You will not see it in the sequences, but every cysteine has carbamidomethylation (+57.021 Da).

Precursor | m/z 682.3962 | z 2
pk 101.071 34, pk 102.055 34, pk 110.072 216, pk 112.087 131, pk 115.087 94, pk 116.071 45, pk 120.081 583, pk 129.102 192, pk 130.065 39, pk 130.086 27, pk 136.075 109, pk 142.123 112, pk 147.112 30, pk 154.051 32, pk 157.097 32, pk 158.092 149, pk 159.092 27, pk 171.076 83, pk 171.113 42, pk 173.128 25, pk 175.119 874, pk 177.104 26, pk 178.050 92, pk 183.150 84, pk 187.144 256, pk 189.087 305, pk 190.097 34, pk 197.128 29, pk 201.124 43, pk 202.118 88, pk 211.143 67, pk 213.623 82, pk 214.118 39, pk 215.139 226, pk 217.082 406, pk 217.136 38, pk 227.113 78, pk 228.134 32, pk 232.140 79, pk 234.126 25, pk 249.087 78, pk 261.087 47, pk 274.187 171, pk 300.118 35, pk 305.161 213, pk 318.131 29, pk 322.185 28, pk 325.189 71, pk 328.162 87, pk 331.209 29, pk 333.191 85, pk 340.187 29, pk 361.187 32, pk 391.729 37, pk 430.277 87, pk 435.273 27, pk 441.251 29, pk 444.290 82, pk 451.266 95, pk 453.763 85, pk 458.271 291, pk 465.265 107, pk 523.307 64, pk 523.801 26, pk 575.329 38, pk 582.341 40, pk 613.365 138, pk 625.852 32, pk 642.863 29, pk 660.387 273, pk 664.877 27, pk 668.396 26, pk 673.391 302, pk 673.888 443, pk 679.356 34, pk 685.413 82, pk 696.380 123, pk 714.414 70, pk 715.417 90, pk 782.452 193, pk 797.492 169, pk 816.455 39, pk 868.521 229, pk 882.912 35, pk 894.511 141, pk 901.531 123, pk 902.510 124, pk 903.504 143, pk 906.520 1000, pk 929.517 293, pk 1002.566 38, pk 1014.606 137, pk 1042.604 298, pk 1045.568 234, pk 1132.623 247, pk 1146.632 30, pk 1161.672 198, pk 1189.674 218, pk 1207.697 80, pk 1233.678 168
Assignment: ITSRPINFIFR, probability 0.99
PTMs: none; Formula: C64H102N18O15; Calculated mass: 1362.7772 Da; Bonds covered: 8 of 10; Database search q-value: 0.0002; Taxon: Dreissena polymorpha; Order not fixed by the main ion series: S3-R4, P5-I6
Peak identities: y7 = 906.520; y1 = 175.119; immonium F = 120.081; precursor-NH3²⁺ = 673.888; internal TS = 189.087; precursor-H2O²⁺ = 673.391; b9 = 1042.604; b8 = 929.517; b4 = 458.271; a2 = 187.144; y9-NH3 = 1132.623; b2 = 215.139; b10 = 1189.674; y2-NH3 = 305.161; a10 = 1161.672; b7 = 782.452; y10-NH3 = 1233.678; y1-NH3 = 158.092; a9 = 1014.606; immonium R-NH3 = 112.087; y5 = 696.380; b8²⁺ = 465.265; a4 = 430.277; y7²⁺ = 453.763; internal PI-CO = 183.150; internal TS-H2O = 171.076; internal PIN = 325.189; internal PI = 211.143; y4 = 582.341; y9²⁺ = 575.329; b7²⁺ = 391.729; y5-NH3 = 679.356; internal IN = 228.134; y10²⁺ = 625.852; b4-NH3 = 441.251; b2-H2O = 197.128; y2 = 322.185; y3 = 435.273

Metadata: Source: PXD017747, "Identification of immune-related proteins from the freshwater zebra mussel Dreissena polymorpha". Origin (species): Dreissena polymorpha. Proteins were cut into peptides with trypsin. Acquisition instrument: Q Exactive HF.